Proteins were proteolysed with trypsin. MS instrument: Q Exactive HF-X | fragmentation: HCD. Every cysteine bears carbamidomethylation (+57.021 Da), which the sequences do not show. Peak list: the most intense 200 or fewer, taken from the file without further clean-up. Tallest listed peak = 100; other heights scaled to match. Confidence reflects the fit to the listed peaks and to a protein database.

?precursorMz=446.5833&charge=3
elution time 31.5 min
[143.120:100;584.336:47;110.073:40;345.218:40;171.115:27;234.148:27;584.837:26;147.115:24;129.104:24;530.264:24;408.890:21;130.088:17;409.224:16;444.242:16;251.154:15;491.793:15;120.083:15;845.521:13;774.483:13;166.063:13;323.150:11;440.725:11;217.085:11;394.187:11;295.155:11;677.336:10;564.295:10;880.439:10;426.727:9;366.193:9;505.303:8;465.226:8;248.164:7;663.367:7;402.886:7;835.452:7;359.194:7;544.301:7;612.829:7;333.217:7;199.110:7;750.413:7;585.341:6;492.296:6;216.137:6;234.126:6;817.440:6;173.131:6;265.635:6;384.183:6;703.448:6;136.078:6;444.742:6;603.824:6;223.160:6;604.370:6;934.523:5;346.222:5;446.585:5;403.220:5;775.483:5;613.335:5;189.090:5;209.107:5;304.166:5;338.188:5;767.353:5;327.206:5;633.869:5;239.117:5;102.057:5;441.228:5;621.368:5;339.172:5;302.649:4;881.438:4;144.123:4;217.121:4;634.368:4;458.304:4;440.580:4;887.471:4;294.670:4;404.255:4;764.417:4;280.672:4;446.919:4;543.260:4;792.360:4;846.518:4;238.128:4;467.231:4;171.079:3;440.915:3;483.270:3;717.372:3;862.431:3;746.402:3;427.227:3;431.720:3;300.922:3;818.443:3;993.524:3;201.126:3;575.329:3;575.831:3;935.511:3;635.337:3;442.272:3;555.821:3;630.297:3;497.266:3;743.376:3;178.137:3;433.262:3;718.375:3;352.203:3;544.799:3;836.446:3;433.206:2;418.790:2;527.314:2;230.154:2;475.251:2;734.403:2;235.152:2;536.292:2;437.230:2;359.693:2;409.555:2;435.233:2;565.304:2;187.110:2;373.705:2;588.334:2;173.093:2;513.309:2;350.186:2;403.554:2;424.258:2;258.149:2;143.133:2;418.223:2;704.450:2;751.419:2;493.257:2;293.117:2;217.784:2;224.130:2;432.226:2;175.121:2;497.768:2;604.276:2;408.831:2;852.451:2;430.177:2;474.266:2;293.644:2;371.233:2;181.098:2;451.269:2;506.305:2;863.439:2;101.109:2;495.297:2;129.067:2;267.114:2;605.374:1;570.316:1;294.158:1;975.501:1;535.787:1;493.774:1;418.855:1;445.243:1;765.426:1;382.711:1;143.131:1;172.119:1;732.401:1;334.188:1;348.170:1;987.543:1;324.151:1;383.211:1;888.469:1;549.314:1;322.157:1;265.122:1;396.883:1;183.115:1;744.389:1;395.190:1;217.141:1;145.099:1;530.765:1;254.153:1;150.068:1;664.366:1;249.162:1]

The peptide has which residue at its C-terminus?
That is lysine (K).

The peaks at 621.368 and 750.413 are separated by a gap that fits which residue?
The separation is 129.045, consistent with glutamate (E) at residue mass 129.043.

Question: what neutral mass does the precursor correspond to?
Taking the proton mass 1.00728 off the m/z and then multiplying by 3 gives 1336.728 Da.

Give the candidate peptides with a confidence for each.
#1 IHTVHEYIPTK: 99%

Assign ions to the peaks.
101.109 (immonium K), 102.057 (immonium E), 110.073 (immonium H), 129.104 (y1-H2O), 130.088 (y1-NH3), 136.078 (immonium Y), 147.115 (y1), 223.160 (a2), 230.154 (y2-H2O), 248.164 (y2), 251.154 (b2), 294.670 (b5++), 327.206 (y3-H2O), 334.188 (b3-H2O), 338.188 (HTV internal), 345.218 (y3), 346.222 (y3 isotope), 350.186 (b6-H2O++), 352.203 (b3), 359.194 (b6++), 359.693 (b6++ isotope), 408.890 (y10+++), 409.224 (y10+++ isotope), 409.555 (y10+++ 2nd isotope), 430.177 (HEY internal), 431.720 (b7-H2O++), 433.262 (b4-H2O), 435.233 (y7-H2O++), 440.580 (parent-H2O+++), 440.725 (b7++), 440.915 (parent-H2O+++ isotope), 441.228 (b7++ isotope), 444.242 (y7++), 444.742 (y7++ isotope), 445.243 (y7++ 2nd isotope), 446.585 (parent+++), 446.919 (parent+++ isotope), 451.269 (b4), 458.304 (y4), 467.231 (TVHE internal), 475.251 (HTVH internal), 493.774 (y8++), 497.266 (b8++), 497.768 (b8++ isotope), 535.787 (y9-NH3++), 543.260 (HEYI internal), 544.301 (y9++), 544.799 (y9++ isotope), 570.316 (b5-H2O), 588.334 (b5), 603.824 (y10-H2O++), 612.829 (y10++), 613.335 (y10++ isotope), 621.368 (y5), 717.372 (b6), 718.375 (b6 isotope), 732.401 (y6-H2O), 750.413 (y6), 751.419 (y6 isotope), 852.451 (a7), 862.431 (b7-H2O), 863.439 (b7-H2O isotope), 880.439 (b7), 881.438 (b7 isotope), 887.471 (y7), 888.469 (y7 isotope), 993.524 (b8)
Further peaks fit a co-eluting peptide: AVGGAHAAVVTAVSK, 3+, precursor 446.60. Ions: 171.115 (b2), 234.148 (y2), 333.217 (y3), 404.255 (y4), 493.257 (b6), 505.303 (y5), 564.295 (b7), 604.370 (y6), 635.337 (b8), 703.448 (y7), 734.403 (b9), 774.483 (y8), 845.521 (y9), 934.523 (b11)